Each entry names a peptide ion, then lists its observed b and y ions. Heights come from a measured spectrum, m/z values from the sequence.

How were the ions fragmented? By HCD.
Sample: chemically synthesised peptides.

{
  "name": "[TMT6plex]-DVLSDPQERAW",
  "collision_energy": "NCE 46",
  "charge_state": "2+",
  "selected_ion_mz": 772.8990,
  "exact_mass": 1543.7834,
  "peaks": [[205.097, 80, "y1"], [276.134, 60, "y2"], [345.197, 999, "b1"], [432.235, 140, "y3"], [444.266, 460, "b2"], [557.350, 220, "b3"], [561.278, 40, "y4"], [644.382, 100, "b4"], [689.337, 20, "y5"], [759.409, 440, "b5"], [786.389, 629, "y6"], [856.461, 10, "b6"], [1200.601, 10, "y10"]]
}

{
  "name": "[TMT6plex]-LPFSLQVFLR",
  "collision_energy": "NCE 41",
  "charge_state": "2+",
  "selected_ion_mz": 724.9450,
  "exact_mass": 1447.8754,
  "peaks": [[175.119, 619, "y1"], [288.203, 90, "y2"], [343.254, 609, "b1"], [435.271, 80, "y3"], [440.307, 30, "b2"], [534.340, 70, "y4"], [587.375, 80, "b3"], [662.398, 80, "y5"], [674.407, 260, "b4"], [775.482, 70, "y6"], [787.492, 140, "b5"], [862.515, 140, "y7"], [915.550, 230, "b6"], [1009.583, 120, "y8"], [1014.619, 60, "b7"], [1106.636, 999, "y9"], [1161.687, 20, "b8"]]
}

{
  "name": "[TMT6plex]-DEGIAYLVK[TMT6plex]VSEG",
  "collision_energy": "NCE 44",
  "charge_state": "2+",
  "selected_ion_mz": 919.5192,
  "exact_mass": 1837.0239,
  "peaks": [[345.197, 769, "b1"], [474.240, 509, "b2"], [531.261, 939, "b3"], [644.345, 769, "b4"], [715.382, 999, "b5"], [724.432, 110, "b9(2+)"], [748.440, 160, "y5"], [847.509, 90, "y6"], [878.446, 629, "b6"], [960.593, 30, "y7"], [991.530, 280, "b7"], [1090.598, 120, "b8"], [1123.656, 20, "y8"], [1194.693, 20, "y9"]]
}

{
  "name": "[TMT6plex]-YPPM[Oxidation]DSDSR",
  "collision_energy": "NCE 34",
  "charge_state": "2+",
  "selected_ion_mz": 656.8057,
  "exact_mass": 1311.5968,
  "peaks": [[175.119, 70, "y1"], [262.151, 999, "y2"], [377.178, 10, "y3"], [393.234, 679, "b1"], [412.166, 20, "y7(2+)"], [460.693, 100, "y8(2+)"], [464.210, 240, "y4"], [490.286, 30, "b2"], [579.237, 20, "y5"], [823.325, 20, "y7"], [849.401, 60, "b5"], [920.378, 210, "y8"], [1051.460, 130, "b7"], [1138.492, 10, "b8"]]
}